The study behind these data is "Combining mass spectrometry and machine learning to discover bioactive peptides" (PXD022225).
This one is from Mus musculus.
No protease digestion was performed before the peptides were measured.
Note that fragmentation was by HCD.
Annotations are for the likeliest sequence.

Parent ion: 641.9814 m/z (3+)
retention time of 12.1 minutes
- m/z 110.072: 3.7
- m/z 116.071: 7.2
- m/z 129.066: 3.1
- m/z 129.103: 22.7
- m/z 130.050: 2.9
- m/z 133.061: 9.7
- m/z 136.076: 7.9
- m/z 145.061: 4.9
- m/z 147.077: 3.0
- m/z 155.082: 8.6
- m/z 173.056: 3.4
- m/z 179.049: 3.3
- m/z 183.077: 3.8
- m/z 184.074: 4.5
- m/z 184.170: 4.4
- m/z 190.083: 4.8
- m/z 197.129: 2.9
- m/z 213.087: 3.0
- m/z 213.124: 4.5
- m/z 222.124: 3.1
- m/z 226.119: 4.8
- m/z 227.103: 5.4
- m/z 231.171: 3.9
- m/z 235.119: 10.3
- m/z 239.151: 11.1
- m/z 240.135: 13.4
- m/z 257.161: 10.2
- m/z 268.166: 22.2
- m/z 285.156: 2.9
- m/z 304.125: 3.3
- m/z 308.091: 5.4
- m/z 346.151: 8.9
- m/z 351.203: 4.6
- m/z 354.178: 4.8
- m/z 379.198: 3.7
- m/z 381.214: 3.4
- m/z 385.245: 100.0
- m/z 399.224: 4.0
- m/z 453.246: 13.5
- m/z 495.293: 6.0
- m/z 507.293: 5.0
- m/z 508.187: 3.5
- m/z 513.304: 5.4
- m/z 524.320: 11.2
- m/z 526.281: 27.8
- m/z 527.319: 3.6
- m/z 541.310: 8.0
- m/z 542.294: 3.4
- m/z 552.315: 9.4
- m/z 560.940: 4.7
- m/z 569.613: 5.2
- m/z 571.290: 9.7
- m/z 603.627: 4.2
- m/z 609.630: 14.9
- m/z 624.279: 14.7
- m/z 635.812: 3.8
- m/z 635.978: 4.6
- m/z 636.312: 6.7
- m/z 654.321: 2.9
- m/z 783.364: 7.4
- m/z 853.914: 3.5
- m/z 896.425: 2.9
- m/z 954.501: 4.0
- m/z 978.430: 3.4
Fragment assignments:
116.07 → y(1)
130.05 → b(1)
183.08 → b(2)-H2O
226.12 → y(2)-H2O
227.10 → y(2)-NH3
571.29 → y(10)++
635.81 → y(11)++
635.98 → p-H2O+++
636.31 → p-NH3+++
654.32 → b(6)
783.36 → b(7)
853.91 → y(15)-NH3++
896.43 → b(16)-NH3++
Peptide candidates:
1) (+42.01)-SAPRAEEQPSRSGERQP, probability 90%
Modifications: acetylation on the N-terminus
Calculated monoisotopic mass: 1922.9195 Da
Matched intensity: 13%